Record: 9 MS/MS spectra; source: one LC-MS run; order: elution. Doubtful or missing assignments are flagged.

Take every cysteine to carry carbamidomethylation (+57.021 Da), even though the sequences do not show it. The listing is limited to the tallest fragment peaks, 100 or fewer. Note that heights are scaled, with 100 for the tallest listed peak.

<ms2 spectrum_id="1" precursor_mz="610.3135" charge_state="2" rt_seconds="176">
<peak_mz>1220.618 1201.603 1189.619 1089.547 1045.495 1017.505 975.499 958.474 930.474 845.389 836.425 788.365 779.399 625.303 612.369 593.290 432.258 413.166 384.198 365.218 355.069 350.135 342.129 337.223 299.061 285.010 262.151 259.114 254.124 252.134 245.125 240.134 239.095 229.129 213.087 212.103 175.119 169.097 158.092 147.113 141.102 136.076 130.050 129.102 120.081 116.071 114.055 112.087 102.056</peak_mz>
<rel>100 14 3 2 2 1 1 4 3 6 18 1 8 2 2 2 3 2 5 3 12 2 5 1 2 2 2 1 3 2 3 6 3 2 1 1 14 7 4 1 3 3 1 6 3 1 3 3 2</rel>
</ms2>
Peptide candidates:
* [+42.0106]-ANRGPSYGLSR - 98%
Calculated monoisotopic mass: 1218.6105 Da
Bond coverage: 8 of 10
Peak labels: 112.087 is immonium R-NH3; 114.055 is b1; 136.076 is immonium Y; 158.092 is y1-NH3; 175.119 is y1; 245.125 is y2-NH3; 262.151 is y2; 384.198 is b3; 432.258 is y4; 625.303 is b6; 779.399 is y7; 788.365 is b7; 836.425 is y8; 845.389 is b8; 930.474 is a9; 958.474 is b9; 975.499 is y9-NH3; 1017.505 is a10; 1045.495 is b10; 1089.547 is y10-NH3

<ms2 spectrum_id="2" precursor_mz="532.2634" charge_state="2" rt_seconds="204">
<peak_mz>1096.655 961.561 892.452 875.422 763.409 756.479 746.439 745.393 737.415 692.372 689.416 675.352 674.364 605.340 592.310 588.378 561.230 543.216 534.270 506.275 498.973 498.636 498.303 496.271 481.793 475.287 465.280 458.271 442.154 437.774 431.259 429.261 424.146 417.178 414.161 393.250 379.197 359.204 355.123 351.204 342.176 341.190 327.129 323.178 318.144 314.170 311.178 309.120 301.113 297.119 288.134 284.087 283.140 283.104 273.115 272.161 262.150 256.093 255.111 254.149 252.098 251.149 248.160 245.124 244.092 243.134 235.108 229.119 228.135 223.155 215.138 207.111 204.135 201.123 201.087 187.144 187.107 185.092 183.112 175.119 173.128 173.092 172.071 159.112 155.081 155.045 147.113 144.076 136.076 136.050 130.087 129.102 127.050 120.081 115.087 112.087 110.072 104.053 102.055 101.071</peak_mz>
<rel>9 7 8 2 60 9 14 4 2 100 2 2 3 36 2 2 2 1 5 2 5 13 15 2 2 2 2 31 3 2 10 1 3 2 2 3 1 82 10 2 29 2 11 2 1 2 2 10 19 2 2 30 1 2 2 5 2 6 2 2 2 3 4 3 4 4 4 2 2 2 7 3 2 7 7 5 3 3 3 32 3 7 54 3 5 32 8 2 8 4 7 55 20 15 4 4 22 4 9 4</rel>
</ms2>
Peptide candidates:
* GNEASFVPSR - 99%
Calculated monoisotopic mass: 1062.5094 Da
Bond coverage: 8 of 9
Peak labels: 102.055 is immonium E; 112.087 is immonium R-NH3; 120.081 is immonium F; 144.076 is a2; 155.045 is b2-NH3; 172.071 is b2; 173.092 is EA-CO internal; 175.119 is y1; 185.092 is PS internal; 201.087 is EA internal; 207.111 is SF-CO internal; 235.108 is SF internal; 244.092 is NE internal; 245.124 is y2-NH3; 262.150 is y2; 273.115 is a3; 283.104 is b3-H2O; 284.087 is b3-NH3; 301.113 is b3; 341.190 is y3-H2O; 342.176 is y3-NH3; 355.123 is b4-NH3; 359.204 is y3; 442.154 is b5-NH3; 458.271 is y4; 605.340 is y5; 674.364 is y6-H2O; 692.372 is y6; 745.393 is y7-H2O; 763.409 is y7; 875.422 is y8-NH3; 892.452 is y8

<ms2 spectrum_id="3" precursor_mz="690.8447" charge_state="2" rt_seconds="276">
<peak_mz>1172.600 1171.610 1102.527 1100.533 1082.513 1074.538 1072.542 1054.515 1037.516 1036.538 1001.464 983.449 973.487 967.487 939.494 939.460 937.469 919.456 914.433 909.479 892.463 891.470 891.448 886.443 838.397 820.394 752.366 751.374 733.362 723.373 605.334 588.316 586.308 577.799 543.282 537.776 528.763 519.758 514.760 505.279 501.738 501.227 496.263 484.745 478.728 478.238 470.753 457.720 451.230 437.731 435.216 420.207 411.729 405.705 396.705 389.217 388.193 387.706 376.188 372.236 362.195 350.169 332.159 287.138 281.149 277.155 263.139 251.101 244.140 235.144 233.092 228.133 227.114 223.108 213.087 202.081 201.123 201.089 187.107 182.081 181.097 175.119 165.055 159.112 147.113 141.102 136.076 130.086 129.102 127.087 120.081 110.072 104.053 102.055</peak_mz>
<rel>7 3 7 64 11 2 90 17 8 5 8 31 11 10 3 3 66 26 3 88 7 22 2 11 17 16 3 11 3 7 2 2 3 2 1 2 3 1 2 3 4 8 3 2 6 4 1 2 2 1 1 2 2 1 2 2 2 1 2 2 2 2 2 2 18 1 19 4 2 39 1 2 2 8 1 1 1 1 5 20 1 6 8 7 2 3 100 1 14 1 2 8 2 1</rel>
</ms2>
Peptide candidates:
* SRKESYSVYVY - 95%
Calculated monoisotopic mass: 1379.6721 Da
Bond coverage: 8 of 10
Peak labels: 102.055 is immonium E; 136.076 is immonium Y; 182.081 is y1; 227.114 is b2-NH3; 244.140 is b2; 263.139 is y2-H2O; 281.149 is y2; 332.159 is YSV-H2O internal; 350.169 is YSV internal; 372.236 is b3; 376.188 is b6²⁺; 543.282 is y4; 588.316 is b5; 723.373 is a6; 733.362 is b6-H2O; 751.374 is b6; 820.394 is b7-H2O; 838.397 is b7; 909.479 is a8; 919.456 is b8-H2O; 937.469 is b8; 1072.542 is a9; 1082.513 is b9-H2O; 1100.533 is b9

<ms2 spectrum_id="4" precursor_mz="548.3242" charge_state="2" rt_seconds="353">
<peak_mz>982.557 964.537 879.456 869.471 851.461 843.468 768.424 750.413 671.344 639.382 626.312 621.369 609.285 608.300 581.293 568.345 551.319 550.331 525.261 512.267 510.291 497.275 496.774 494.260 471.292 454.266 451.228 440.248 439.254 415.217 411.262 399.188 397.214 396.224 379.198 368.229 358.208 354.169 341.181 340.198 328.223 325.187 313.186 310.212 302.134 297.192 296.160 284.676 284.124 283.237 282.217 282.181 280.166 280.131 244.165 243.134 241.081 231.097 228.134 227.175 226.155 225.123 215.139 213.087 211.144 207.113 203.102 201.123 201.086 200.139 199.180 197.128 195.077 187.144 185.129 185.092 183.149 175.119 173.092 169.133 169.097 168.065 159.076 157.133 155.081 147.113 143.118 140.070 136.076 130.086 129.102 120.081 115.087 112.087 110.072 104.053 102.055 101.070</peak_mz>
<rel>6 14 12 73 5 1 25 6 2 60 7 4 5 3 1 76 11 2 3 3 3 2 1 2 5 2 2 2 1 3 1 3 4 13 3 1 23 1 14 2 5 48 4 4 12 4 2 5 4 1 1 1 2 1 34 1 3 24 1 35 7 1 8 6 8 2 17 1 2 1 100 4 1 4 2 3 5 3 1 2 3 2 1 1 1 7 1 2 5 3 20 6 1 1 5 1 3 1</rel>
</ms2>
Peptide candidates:
* LLTEAPLNPK - 99%
Calculated monoisotopic mass: 1094.6336 Da
Bond coverage: 9 of 9
Peak labels: 102.055 is immonium E; 129.102 is y1-H2O; 130.086 is y1-NH3; 147.113 is y1; 169.097 is AP internal; 173.092 is EA-CO internal; 183.149 is PL-CO internal; 187.144 is LT-CO internal; 197.128 is LT-H2O internal; 199.180 is a2; 200.139 is LN-CO internal; 201.086 is EA internal; 203.102 is TE-CO internal; 211.144 is PL internal; 213.087 is TE-H2O internal; 215.139 is LT internal; 226.155 is y2-H2O; 227.175 is b2; 228.134 is LN internal; 231.097 is TE internal; 244.165 is y2; 282.181 is APL internal; 284.124 is TEA-H2O internal; 284.676 is y5²⁺; 302.134 is TEA internal; 310.212 is b3-H2O; 325.187 is PLN internal; 328.223 is b3; 340.198 is y3-H2O; 341.181 is y3-NH3; 358.208 is y3; 396.224 is APLN internal; 399.188 is TEAP internal; 415.217 is LTEA internal; 439.254 is b4-H2O; 454.266 is y4-NH3; 471.292 is y4; 510.291 is b5-H2O; 551.319 is y5-NH3; 568.345 is y5; 639.382 is y6; 750.413 is y7-H2O; 768.424 is y7; 851.461 is y8-H2O; 869.471 is y8; 964.537 is y9-H2O; 982.557 is y9

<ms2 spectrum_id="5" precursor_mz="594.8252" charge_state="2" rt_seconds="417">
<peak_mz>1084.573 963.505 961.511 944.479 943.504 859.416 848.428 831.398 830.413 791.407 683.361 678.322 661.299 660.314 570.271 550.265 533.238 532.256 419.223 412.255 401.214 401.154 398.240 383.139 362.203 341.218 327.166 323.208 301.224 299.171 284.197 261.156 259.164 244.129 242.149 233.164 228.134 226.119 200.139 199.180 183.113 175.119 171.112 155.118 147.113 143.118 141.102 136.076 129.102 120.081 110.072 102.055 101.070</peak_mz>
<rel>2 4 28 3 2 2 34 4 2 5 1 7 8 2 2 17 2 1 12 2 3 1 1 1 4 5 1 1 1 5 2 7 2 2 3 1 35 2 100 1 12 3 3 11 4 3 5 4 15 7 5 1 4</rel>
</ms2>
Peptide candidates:
* NIIGLQMGTNK - 99%
Calculated monoisotopic mass: 1187.6332 Da
Bond coverage: 9 of 10
Peak labels: 101.070 is immonium Q; 129.102 is y1-H2O; 143.118 is IG-CO internal; 147.113 is y1; 171.112 is IG internal; 200.139 is a2; 228.134 is b2; 242.149 is LQ internal; 244.129 is y2-NH3; 261.156 is y2; 284.197 is IIG internal; 299.171 is GLQ internal; 323.208 is b3-H2O; 341.218 is b3; 362.203 is y3; 398.240 is b4; 401.214 is y4-H2O; 412.255 is IGLQ internal; 419.223 is y4; 532.256 is y5-H2O; 533.238 is y5-NH3; 550.265 is y5; 660.314 is y6-H2O; 661.299 is y6-NH3; 678.322 is y6; 791.407 is y7; 830.413 is y8-H2O; 831.398 is y8-NH3; 848.428 is y8; 943.504 is y9-H2O; 944.479 is y9-NH3; 961.511 is y9

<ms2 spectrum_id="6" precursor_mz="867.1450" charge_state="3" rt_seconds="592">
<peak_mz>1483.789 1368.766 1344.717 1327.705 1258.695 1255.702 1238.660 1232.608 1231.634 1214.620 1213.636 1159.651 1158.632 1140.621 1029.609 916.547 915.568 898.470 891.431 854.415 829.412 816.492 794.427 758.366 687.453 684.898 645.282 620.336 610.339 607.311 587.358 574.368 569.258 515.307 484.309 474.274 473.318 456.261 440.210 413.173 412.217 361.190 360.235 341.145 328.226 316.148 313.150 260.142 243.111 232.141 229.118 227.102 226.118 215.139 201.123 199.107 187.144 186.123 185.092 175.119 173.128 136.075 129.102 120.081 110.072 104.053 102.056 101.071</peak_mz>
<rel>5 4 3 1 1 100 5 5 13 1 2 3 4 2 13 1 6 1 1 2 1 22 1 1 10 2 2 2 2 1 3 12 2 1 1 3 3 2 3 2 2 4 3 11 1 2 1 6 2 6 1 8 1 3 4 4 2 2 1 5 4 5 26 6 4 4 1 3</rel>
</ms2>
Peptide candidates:
* MKTILSNQTVDIPENVEITLKGR - 98%
Calculated monoisotopic mass: 2598.4051 Da
Bond coverage: 17 of 22
Peak labels: 101.071 is immonium Q; 102.056 is immonium E; 104.053 is immonium M; 173.128 is LS-CO internal; 175.119 is y1; 186.123 is KG internal; 187.144 is TI-CO internal; 199.107 is PE-CO internal; 201.123 is LS internal; 215.139 is TI internal; 227.102 is PE internal; 229.118 is DI internal; 232.141 is y2; 243.111 is NQ internal; 260.142 is b2; 316.148 is TVD internal; 341.145 is PEN internal; 360.235 is y3; 361.190 is b3; 440.210 is PENV internal; 456.261 is b4-H2O; 473.318 is y4; 474.274 is b4; 515.307 is y9²⁺; 569.258 is PENVE internal; 574.368 is y5; 587.358 is b5; 607.311 is b11-H2O²⁺; 684.898 is y12²⁺; 687.453 is y6; 816.492 is y7; 898.470 is b8-H2O; 915.568 is y8; 1029.609 is y9; 1140.621 is y10-H2O; 1158.632 is y10; 1213.636 is b11-H2O; 1214.620 is b11-NH3; 1231.634 is b11; 1238.660 is y11-NH3; 1255.702 is y11; 1327.705 is b12-NH3; 1344.717 is b12; 1368.766 is y12; 1483.789 is y13

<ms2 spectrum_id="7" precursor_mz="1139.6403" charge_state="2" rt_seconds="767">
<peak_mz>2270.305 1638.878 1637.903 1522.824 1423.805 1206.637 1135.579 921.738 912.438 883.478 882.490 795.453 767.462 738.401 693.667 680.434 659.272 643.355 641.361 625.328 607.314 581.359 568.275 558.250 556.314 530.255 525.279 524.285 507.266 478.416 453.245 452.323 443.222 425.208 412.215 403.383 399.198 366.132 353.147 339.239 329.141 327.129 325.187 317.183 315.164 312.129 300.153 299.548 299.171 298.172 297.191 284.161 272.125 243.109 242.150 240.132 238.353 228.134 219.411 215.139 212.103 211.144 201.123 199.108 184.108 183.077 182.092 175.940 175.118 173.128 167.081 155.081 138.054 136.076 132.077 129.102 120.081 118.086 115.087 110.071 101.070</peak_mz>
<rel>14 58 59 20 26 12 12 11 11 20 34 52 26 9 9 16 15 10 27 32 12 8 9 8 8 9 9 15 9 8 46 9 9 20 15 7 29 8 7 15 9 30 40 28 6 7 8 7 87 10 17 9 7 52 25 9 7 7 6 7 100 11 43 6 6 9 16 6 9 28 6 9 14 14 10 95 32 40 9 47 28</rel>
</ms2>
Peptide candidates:
* TVNQSLLSPLKLEVDPNIQAV - 90%
Calculated monoisotopic mass: 2277.2580 Da
Bond coverage: 9 of 20
Peak labels: 101.070 is immonium Q; 118.086 is y1; 173.128 is a2; 201.123 is b2; 298.172 is LSP internal; 299.171 is y3-H2O; 300.153 is y3-NH3; 315.164 is b3; 317.183 is y3; 325.187 is PNI internal; 327.129 is DPN internal; 339.239 is PLK internal; 425.208 is b4-H2O; 443.222 is b4; 452.323 is PLKL internal; 453.245 is PNIQ internal; 530.255 is b5; 581.359 is PLKLE internal; 625.328 is b6-H2O; 641.361 is y6; 680.434 is PLKLEV internal; 738.401 is b7-H2O; 1423.805 is b13; 1522.824 is y14; 1637.903 is b15

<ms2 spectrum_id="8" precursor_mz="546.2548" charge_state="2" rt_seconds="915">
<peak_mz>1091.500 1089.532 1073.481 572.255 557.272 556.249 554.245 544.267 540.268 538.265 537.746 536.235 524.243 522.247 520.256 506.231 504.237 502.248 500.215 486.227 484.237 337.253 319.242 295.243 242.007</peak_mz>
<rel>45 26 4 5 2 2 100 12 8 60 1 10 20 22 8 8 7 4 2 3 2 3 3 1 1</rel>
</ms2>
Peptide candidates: not identified

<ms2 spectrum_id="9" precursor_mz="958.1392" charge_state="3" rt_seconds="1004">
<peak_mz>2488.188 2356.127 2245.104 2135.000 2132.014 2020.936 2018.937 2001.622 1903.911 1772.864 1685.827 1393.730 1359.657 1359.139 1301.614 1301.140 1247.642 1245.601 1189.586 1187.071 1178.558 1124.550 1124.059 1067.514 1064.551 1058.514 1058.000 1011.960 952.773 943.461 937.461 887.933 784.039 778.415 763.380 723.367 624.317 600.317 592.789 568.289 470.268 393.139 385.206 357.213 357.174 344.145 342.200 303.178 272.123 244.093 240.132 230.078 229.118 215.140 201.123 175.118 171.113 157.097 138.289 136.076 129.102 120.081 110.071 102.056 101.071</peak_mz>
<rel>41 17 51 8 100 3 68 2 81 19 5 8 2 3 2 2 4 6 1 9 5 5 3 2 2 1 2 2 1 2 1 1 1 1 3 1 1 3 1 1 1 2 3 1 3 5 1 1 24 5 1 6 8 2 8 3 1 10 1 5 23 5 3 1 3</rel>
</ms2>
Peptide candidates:
* GVDLDQLLDMSYEQLMQLYSARQR - 99%
Calculated monoisotopic mass: 2871.3895 Da
Bond coverage: 12 of 23
Peak labels: 101.071 is immonium Q; 102.056 is immonium E; 129.102 is a2; 136.076 is immonium Y; 157.097 is b2; 175.118 is y1; 201.123 is DL-CO internal; 229.118 is DL internal; 244.093 is DQ internal; 272.123 is b3; 303.178 is y2; 342.200 is LLD internal; 344.145 is DLD internal; 357.174 is LDQ internal; 357.213 is a4; 385.206 is b4; 568.289 is y9-NH3²⁺; 600.317 is y5-NH3; 723.367 is b7-H2O; 763.380 is y6-NH3; 943.461 is y15-H2O²⁺; 1058.000 is y17-NH3²⁺; 1301.140 is y21²⁺; 1393.730 is y11; 1685.827 is y13; 1772.864 is y14; 1903.911 is y15; 2018.937 is y16; 2132.014 is y17; 2245.104 is y18; 2356.127 is y19-NH3; 2488.188 is y20

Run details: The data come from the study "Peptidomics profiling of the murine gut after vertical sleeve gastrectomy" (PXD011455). The sample derives from Mus musculus. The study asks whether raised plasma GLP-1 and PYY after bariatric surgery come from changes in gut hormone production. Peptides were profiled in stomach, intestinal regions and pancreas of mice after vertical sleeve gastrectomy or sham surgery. Sample conditions: extract: 80% acetonitrile supernatant, HLB solid phase extraction, reduced and alkylated peptides. Protease: none. Tandem mass spectra were obtained on Q Exactive.